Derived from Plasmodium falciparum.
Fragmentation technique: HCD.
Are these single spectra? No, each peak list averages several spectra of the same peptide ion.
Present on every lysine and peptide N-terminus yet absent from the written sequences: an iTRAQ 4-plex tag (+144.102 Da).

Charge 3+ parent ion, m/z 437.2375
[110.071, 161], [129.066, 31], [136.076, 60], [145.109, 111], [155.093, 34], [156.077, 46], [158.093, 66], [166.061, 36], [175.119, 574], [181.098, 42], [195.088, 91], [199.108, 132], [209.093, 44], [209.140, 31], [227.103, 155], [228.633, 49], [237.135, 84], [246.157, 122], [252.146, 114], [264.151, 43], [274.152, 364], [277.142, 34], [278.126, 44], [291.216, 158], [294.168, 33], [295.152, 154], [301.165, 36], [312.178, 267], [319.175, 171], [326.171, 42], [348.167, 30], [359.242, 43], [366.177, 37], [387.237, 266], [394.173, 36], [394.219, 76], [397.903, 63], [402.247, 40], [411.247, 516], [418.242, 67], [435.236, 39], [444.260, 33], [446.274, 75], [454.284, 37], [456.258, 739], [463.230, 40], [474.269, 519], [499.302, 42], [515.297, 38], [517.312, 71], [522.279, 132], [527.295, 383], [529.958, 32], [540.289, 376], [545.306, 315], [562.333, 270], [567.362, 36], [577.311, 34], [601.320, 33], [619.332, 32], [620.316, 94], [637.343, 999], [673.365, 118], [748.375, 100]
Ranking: {"ELSAQPEVHR": 0.99}
Modifications: only the fixed ones
Theoretical neutral mass: 1308.6908 Da
Annotation: 110.071: imm H, 145.109: intact tag, 158.093: y1-NH3, 175.119: y1, 199.108: internal PE-CO, 209.093: internal PE-H2O, 209.140: internal VH-CO, 227.103: internal PE, 237.135: internal VH, 246.157: a1, 274.152: b1, 294.168: y2-H2O, 295.152: y2-NH3, 312.178: y2, 319.175: y5 2+, 326.171: internal PEV, 348.167: internal EVH-H2O, 359.242: a2, 366.177: internal EVH, 387.237: b2, 394.219: y3-NH3, 411.247: y3, 446.274: a3, 456.258: b3-H2O, 463.230: internal PEVH, 474.269: b3, 517.312: a4, 522.279: y4-H2O, 527.295: b4-H2O, 540.289: y4, 545.306: b4, 619.332: y5-H2O, 620.316: y5-NH3, 637.343: y5, 673.365: b5, 748.375: y6-NH3